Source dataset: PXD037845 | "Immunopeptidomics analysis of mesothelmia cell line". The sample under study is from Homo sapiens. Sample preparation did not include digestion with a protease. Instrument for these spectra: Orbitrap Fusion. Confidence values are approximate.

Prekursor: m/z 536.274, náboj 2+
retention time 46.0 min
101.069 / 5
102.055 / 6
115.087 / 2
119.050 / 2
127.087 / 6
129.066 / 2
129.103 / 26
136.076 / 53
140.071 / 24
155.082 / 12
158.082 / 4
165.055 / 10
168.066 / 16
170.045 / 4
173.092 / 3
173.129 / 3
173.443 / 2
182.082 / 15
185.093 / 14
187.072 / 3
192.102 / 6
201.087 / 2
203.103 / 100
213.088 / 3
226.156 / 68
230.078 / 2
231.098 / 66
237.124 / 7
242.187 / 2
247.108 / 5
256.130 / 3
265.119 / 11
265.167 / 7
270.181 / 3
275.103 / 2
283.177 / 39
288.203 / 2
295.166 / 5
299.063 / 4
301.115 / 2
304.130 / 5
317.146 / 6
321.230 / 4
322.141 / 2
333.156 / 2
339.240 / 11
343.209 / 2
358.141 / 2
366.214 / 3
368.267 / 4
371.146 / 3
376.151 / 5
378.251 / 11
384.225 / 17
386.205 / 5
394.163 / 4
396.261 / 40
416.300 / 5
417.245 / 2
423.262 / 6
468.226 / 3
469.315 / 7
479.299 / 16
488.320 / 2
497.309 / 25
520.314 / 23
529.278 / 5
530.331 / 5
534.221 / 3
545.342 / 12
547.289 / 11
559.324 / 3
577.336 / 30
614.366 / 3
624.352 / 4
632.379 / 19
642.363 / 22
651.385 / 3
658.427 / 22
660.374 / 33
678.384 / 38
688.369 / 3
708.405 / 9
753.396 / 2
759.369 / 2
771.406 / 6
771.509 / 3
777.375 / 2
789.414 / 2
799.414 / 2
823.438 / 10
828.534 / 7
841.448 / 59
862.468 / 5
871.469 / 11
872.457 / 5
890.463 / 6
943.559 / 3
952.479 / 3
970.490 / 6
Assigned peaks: y1 +Y at 182.082, y2 +L at 295.166, y3 +K at 423.262, y4 +P at 520.314, y5 +G at 577.336, y6 +T at 678.384, y7 +Y at 841.448, y8 +E at 970.490, b2 +TE at 231.098, b3 +Y at 394.163, b7 at 777.375, b8 +L at 890.463, y6-H2O at 660.374, y7-H2O at 823.438, y8-H2O at 952.479, b2-H2O at 213.088, b3-H2O at 376.151, b5-H2O at 534.221, b7-H2O at 759.369, b8-H2O at 872.457, a2 at 203.103, a8 at 862.468, internal GP-CO at 127.087, internal GP at 155.082, internal PK at 226.156, internal YT-CO at 237.124, internal KL at 242.187, internal YT-H2O at 247.108, internal TGP at 256.130, internal YT at 265.119, internal GPK at 283.177, internal YTG-H2O at 304.130, internal YTG at 322.141, internal PKL at 339.240, internal TGPK at 384.225, internal GPKL at 396.261, Imm-E at 102.055, Imm-Y at 136.076
Putative peptide: TEYTGPKLY
Certainty: 99%
PTMs: none
Chemical formula: C50H74N10O16
Calculated mass: 1070.5284 Da
Share of listed intensity explained: 64%
Cleavages seen: 8 of 8
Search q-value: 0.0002
Protein: Calmodulin-regulated spectrin-associated protein 2 (CAMSAP2, Q08AD1)
Taxon: Homo sapiens
Observed mass: 1070.533 Da